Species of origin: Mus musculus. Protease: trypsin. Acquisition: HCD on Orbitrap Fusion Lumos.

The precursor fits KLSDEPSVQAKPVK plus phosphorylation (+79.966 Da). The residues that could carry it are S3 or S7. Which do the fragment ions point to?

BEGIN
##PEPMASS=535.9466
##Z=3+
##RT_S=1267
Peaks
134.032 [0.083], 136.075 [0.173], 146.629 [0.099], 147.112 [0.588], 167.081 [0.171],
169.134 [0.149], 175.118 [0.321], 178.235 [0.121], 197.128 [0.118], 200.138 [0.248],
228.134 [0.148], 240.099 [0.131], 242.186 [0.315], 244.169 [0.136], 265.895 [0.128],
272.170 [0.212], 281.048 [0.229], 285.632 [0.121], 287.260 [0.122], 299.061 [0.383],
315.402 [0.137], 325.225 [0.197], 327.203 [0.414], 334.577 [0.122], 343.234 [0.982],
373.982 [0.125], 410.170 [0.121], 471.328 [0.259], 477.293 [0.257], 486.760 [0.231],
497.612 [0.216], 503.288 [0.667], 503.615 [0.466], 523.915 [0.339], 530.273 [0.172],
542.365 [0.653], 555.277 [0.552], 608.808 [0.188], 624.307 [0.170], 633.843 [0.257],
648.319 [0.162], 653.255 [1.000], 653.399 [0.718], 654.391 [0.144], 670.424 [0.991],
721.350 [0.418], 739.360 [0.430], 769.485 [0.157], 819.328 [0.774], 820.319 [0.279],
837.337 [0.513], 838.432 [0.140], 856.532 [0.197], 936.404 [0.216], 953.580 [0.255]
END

Modification at S3 explains y9++ at 477.293, b5 at 653.255 and y9 at 953.580; modification at S7 does not. The modification is on S3: KLS(+79.97)DEPSVQAKPVK.

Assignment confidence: confident
Fragment annotation:
147.112,y1
343.234,y3
471.328,y4
542.365,y5
670.424,y6
769.485,y7
856.532,y8
953.580,y9
477.293,y9++
739.360,y13++
242.186,b2
653.255,b5
837.337,b7
936.404,b8
325.225,y3-H2O
653.399,y6-NH3
327.203,y6-NH3++
633.843,y12-H3PO4++
555.277,b5-H3PO4
819.328,b7-H2O
820.319,b7-NH3
410.170,b7-H2O++
838.432,b8-H3PO4
721.350,b13-H2O++
503.288,precursor-H3PO4+++
530.273,precursor-NH3+++
169.134,internal PV-CO
197.128,internal PV
200.138,internal AK
228.134,internal VQ